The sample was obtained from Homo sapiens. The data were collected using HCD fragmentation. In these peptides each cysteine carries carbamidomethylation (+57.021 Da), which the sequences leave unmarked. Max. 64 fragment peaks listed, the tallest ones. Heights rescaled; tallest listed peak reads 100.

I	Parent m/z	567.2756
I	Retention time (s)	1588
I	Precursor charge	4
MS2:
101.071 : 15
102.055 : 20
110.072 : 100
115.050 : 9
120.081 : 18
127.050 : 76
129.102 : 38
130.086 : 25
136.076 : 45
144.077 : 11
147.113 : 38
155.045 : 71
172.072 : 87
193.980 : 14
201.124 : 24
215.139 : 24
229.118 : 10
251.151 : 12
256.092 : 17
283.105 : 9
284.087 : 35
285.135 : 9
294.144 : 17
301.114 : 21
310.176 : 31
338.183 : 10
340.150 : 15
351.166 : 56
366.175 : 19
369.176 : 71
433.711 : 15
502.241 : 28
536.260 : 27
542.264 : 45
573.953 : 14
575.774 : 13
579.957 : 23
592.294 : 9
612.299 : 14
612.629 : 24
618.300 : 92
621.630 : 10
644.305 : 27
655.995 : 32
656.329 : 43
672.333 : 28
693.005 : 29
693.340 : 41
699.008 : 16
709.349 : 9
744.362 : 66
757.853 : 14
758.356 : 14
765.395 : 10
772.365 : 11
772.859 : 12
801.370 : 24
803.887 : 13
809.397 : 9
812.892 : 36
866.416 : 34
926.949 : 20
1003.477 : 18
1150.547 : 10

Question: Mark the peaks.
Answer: 147.113 [y(1) +K] | 310.176 [y(2) +Y] | 672.333 [y(5) +SFQ] | 809.397 [y(6) +H] | 866.416 [y(7) +G] | 433.711 [y(7)^2+] | 1003.477 [y(8) +H] | 502.241 [y(8)^2+] | 1150.547 [y(9) +F] | 575.774 [y(9)^2+] | 644.305 [y(10)^2+ +H] | 744.362 [y(12)^2+ +TV] | 812.892 [y(13)^2+ +H] | 542.264 [y(13)^3+] | 579.957 [y(14)^3+ +L] | 926.949 [y(15)^2+ +D] | 618.300 [y(15)^3+] | 655.995 [y(16)^3+ +I] | 699.008 [y(17)^3+ +E] | 172.072 [b(2) +GN] | 301.114 [b(3) +E] | 129.102 [y(1)-H2O] | 130.086 [y(1)-NH3] | 803.887 [y(13)-H2O^2+] | 155.045 [b(2)-NH3] | 283.105 [b(3)-H2O] | 284.087 [b(3)-NH3] | 144.077 [a(2)] | 201.124 [internal TV] | 229.118 [internal ID] | 251.151 [internal LH] | 285.135 [internal HF] | 338.183 [internal HTV] | 366.175 [internal DLH] | 101.071 [immonium Q] | 102.055 [immonium E] | 110.072 [immonium H] | 120.081 [immonium F] | 136.076 [immonium Y] | 656.329 [y(16)^3+ isotope]

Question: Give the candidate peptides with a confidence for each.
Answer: GNEIDLHTVHFHGHSFQYK
Confidence: very high

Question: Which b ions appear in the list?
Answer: b2 and b3.